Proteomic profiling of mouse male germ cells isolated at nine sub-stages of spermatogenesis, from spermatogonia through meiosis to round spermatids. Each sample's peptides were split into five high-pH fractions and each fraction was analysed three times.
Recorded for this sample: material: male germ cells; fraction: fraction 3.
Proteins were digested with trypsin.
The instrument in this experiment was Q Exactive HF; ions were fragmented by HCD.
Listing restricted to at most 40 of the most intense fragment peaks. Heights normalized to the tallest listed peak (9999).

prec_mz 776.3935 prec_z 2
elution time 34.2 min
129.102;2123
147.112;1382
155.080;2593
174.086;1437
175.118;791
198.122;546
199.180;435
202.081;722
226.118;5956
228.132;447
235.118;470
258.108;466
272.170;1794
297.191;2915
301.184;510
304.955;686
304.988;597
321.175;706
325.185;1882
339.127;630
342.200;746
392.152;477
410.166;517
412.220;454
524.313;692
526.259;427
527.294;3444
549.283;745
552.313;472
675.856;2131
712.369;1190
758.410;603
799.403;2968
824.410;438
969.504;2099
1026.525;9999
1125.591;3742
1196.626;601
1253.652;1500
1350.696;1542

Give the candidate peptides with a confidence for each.
NSPGAVGGLSNAPGTPR
Match confidence: almost certain

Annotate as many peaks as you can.
155.080 (int(PG)), 174.086 (a2+), 175.118 (y1+), 202.081 (b2+), 226.118 (int(PGA)), 228.132 (int(GAV)), 272.170 (y2+), 325.185 (int(PGAV)), 339.127 (b4-NH3+), 410.166 (b5-NH3+), 526.259 (b6+), 527.294 (y5+), 675.856 (y15++), 712.369 (y7+), 799.403 (y8+), 969.504 (y10+), 1026.525 (y11+), 1125.591 (y12+), 1196.626 (y13+), 1253.652 (y14+), 1350.696 (y15+)

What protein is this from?
Single stranded DNA binding protein 4 (Ssbp4, Q3U4B1), residues 319 to 335.

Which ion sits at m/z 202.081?
Peak m/z 202.081 -> b2+: the first 2 residues (NS), charge 1+.

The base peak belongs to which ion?
What appears at m/z 1026.525 is y11+, namely the last 11 residues (GGLSNAPGTPR), charge 1+.